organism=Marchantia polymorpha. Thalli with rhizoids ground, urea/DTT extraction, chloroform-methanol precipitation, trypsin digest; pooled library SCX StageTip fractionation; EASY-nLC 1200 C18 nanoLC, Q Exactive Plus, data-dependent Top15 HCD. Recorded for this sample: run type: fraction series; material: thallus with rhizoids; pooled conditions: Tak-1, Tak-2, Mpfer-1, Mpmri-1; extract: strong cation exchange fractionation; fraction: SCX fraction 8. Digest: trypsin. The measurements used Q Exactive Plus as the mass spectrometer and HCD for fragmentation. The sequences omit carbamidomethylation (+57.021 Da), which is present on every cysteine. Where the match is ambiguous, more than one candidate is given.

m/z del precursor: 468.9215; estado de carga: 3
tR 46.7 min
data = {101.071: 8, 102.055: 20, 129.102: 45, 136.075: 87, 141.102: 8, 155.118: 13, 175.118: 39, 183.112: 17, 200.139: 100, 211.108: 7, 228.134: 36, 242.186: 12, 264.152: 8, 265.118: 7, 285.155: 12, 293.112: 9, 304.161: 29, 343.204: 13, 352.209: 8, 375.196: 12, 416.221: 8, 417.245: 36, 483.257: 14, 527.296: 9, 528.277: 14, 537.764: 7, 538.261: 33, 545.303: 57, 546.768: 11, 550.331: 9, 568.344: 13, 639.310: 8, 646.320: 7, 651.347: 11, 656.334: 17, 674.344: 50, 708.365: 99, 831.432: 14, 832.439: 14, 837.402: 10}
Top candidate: LKAPGTYEQLER
Estimated confidence: firm
Calculated mass: 1403.7409 Da
Cleavages seen: 8 of 11
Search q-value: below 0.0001
Protein: glutamate-1-semialdehyde 2,1-aminomutase (MARPO_0094s0038, A0A2R6WG96)
Protein's organism: Marchantia polymorpha
Neutral mass: 1403.743 Da
Order not shown by the fragments: L1-K2, P4-T6
Annotated peaks:
  200.139 KA internal
  136.075 immonium Y
  545.303 y4+
  674.344 y5+
  175.118 y1+
  417.245 y3+
  304.161 y2+
  102.055 immonium E
  656.334 y5-H2O+
  528.277 y4-NH3+
  568.344 b6+
  242.186 b2+
  546.768 y9++
  837.402 y6+
  293.112 YE internal
  550.331 b6-H2O+
  527.296 y4-H2O+
  264.152 y4-H2O++
  101.071 immonium Q
  265.118 TY internal
  537.764 y9-H2O++